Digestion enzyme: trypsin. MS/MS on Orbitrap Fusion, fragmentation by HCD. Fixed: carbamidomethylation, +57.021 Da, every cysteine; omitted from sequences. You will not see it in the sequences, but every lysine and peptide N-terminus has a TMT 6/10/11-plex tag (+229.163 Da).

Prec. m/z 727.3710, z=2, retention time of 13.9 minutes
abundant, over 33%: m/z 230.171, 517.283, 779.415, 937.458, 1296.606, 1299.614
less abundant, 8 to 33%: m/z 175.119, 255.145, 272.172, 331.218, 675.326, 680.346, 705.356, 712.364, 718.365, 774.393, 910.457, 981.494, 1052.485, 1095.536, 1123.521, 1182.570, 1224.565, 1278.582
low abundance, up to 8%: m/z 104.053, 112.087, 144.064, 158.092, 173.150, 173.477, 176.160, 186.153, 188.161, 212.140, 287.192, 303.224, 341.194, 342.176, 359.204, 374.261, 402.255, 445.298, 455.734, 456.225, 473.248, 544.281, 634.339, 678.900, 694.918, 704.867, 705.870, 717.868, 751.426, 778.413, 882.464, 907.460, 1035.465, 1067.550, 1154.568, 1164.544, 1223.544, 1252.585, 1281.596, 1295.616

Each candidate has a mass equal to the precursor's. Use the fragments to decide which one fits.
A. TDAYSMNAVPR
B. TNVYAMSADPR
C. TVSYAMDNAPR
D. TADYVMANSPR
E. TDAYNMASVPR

D
Match counts for b and y ions: 9 for A, 6 for B, 7 for C, 19 for D and 9 for E.

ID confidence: near certain
Fragment assignments: {"175.12": "y(1) +R", "272.17": "y(2) +P", "359.20": "y(3) +S", "473.25": "y(4) +N", "544.28": "y(5) +A", "675.33": "y(6) +M", "774.39": "y(7) +V", "937.46": "y(8) +Y", "1052.49": "y(9) +D", "1123.52": "y(10) +A", "331.22": "b(1) +T", "402.26": "b(2) +A", "517.28": "b(3) +D", "680.35": "b(4) +Y", "779.42": "b(5) +V", "910.46": "b(6) +M", "981.49": "b(7) +A", "1095.54": "b(8) +N", "1182.57": "b(9) +S", "158.09": "y(1)-NH3", "255.15": "y(2)-NH3", "341.19": "y(3)-H2O", "342.18": "y(3)-NH3", "456.23": "y(4)-NH3", "1035.47": "y(9)-NH3", "303.22": "a(1)", "374.26": "a(2)", "882.46": "a(6)", "1154.57": "a(9)", "718.37": "parent-H2O(2+)", "104.05": "imm M", "112.09": "imm R-NH3", "230.17": "whole tag"}